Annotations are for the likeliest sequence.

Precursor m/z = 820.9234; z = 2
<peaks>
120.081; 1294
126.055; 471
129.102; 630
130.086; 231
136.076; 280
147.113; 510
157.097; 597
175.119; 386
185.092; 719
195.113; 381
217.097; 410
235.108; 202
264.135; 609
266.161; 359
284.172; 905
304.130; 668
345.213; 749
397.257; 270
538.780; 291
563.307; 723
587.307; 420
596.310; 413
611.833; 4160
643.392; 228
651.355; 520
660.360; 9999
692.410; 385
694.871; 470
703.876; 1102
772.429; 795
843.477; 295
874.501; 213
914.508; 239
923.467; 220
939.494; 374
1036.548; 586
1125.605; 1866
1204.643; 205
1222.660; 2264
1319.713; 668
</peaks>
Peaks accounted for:
147.113: y1 +K
284.172: y2 +H
397.257: y3 +I
643.392: y5 +FV
772.429: y6 +E
843.477: y7 +A
914.508: y8 +A
1125.605: y10 +PN
563.307: y10++
1222.660: y11 +P
611.833: y11++
1319.713: y12 +P
660.360: y12++
703.876: y13++ +S
235.108: b2 +FS
129.102: y1-H2O
130.086: y1-NH3
266.161: y2-H2O
1204.643: y11-H2O
651.355: y12-H2O++
694.871: y13-H2O++
217.097: b2-H2O
304.130: b3-H2O
157.097: internal SP-CO
185.092: internal SP
195.113: internal PP
120.081: Imm-F
Interpretation: FSSPPPNAAEFVIHK
Certainty: 0.99
Mods: none; Chemical formula: C77H113N19O21; Calculated monoisotopic mass: 1639.8358 Da; Precursor mass error: -2.2 ppm; Explained intensity: 85%; Bond coverage: 11 of 14; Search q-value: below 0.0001; From protein: 2-oxoglutarate dehydrogenase, mitochondrial (Ogdh1, A8JNU6); Protein positions: 612-626; Protein's organism: Drosophila melanogaster

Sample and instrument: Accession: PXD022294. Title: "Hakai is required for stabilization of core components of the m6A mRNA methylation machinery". Origin (species): Drosophila melanogaster. The proteins underwent trypsin digestion. Fragmentation was carried out by HCD, with Q Exactive Plus as the instrument.